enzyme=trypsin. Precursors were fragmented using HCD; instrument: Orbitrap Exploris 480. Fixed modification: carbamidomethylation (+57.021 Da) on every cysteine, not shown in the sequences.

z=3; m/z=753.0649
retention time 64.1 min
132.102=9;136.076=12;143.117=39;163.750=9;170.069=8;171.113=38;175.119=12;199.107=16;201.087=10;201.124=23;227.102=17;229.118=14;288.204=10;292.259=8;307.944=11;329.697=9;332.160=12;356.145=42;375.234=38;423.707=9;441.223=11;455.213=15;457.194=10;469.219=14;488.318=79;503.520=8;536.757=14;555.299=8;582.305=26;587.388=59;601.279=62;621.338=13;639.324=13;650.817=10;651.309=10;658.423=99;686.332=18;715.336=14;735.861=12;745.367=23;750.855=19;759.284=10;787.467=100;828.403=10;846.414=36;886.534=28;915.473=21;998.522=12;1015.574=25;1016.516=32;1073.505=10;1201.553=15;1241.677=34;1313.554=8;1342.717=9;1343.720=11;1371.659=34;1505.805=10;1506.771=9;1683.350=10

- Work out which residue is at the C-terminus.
  Leucine or isoleucine [L/I].

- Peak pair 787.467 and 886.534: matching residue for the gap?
  Subtraction gives 99.067, which matches the residue mass of valine (V) (99.068).

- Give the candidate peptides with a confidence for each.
  VAPAYHLYTPEEVEAVISRL
Reliability: confident, 99%

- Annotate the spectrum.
  132.102 -> y1, 136.076 -> immonium Y, 143.117 -> a2, 171.113 -> b2, 199.107 -> internal-TP, 201.087 -> internal-EA, 201.124 -> internal-IS, 227.102 -> internal-PE, 229.118 -> internal-EV, 288.204 -> y2, 332.160 -> internal-PAY, 356.145 -> internal-PEE, 375.234 -> y3, 455.213 -> internal-PEEV, 457.194 -> internal-TPEE, 469.219 -> internal-PAYH, 488.318 -> y4, 582.305 -> internal-PAYHL, 587.388 -> y5, 621.338 -> y11^2, 639.324 -> b6, 658.423 -> y6, 686.332 -> b12^2, 735.861 -> b13^2, 745.367 -> internal-PAYHLY, 787.467 -> y7, 886.534 -> y8, 915.473 -> b8, 1015.574 -> y9, 1016.516 -> b9, 1241.677 -> y11, 1342.717 -> y12, 1343.720 -> y12 13C, 1371.659 -> b12

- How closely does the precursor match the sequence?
  With a calculated m/z of 753.0670, the error comes to -2.7 ppm.

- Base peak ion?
  Peak m/z 787.467 -> y7: the last 7 residues (EAVISRL), charge 1+.

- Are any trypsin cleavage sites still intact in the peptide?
  Number missed: 1, directly after R19.

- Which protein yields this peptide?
  BnaA06g00680D protein (BnaA06g00680D, A0A078GC78, Brassica napus), residues 713 to 732 (shared; other genes: 5).